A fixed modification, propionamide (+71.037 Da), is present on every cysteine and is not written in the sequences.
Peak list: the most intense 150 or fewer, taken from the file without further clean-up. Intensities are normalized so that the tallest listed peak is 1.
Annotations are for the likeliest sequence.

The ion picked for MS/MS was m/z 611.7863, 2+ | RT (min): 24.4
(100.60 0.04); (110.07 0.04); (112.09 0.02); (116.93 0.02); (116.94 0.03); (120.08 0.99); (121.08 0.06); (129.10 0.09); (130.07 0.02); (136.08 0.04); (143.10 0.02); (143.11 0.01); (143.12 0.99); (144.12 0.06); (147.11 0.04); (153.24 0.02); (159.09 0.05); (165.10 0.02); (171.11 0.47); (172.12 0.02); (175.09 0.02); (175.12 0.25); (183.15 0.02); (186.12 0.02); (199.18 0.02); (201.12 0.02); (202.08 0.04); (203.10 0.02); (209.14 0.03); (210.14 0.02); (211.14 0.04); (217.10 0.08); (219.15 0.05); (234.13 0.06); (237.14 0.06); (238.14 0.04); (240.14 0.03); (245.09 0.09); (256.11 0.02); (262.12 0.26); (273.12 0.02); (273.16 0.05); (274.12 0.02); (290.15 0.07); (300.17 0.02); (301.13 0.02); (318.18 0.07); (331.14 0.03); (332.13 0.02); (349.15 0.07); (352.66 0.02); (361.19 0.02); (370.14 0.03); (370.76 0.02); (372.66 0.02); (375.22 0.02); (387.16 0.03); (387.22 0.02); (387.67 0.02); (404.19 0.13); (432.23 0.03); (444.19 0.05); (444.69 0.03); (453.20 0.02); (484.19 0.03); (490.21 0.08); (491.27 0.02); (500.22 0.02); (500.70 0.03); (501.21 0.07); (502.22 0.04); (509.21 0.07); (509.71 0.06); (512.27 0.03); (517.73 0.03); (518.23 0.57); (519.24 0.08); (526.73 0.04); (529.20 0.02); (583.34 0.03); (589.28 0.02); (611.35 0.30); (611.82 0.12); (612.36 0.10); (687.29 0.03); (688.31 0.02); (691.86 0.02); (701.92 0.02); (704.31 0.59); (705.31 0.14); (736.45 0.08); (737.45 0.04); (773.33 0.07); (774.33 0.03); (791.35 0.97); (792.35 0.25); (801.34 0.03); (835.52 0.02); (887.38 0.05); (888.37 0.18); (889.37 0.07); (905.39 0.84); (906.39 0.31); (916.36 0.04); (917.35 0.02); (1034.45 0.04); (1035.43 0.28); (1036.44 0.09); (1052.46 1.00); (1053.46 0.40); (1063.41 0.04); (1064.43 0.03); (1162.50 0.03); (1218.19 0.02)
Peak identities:
175.12	y1 +R
290.15	y2 +D
404.19	y3 +N
518.23	y4 +N
704.31	y5 +W
352.66	y5(2+)
791.35	y6 +S
905.39	y7 +N
453.20	y7(2+)
1052.46	y8 +F
526.73	y8(2+)
171.11	b2 +AV
318.18	b3 +F
432.23	b4 +N
273.12	y2-NH3
387.16	y3-NH3
500.22	y4-H2O
501.21	y4-NH3
687.29	y5-NH3
773.33	y6-H2O
887.38	y7-H2O
888.37	y7-NH3
444.19	y7-H2O(2+)
444.69	y7-NH3(2+)
1034.45	y8-H2O
1035.43	y8-NH3
517.73	y8-H2O(2+)
300.17	b3-H2O
688.31	b6-NH3
143.12	a2
202.08	int(NS)
234.13	int(FN-CO)
262.12	int(FN)
274.12	int(SW)
301.13	int(WN)
331.14	int(FNS-H2O)
349.15	int(FNS)
361.19	int(VFN)
112.09	imm. R-NH3
120.08	imm. F
159.09	imm. W
121.08	imm. F isotope
144.12	a2 isotope
172.12	b2 isotope
519.24	y4 isotope
705.31	y5 isotope
774.33	y6-H2O isotope
792.35	y6 isotope
889.37	y7-NH3 isotope
906.39	y7 isotope
1036.44	y8-NH3 isotope
1053.46	y8 isotope
Proposed sequence: AVFNSWNNDR, very strong
Mods: none | Molecular formula: C53H75N17O17 | Calculated monoisotopic mass: 1221.5527 Da | Bond coverage: 8 of 9 | Observed mass: 1221.558 Da

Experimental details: Taxonomy: Desulfofundulus sp. TPOSR. Sample details: strain: TPOSR (DSM 110707); genome: GCF_011393055.1; material: cells; treatment: lactate (20 mM) as electron donor; time: mid-exponential phase. Cleavage enzyme: trypsin. The instrument in this experiment was Orbitrap Exploris 480; ions were fragmented by HCD.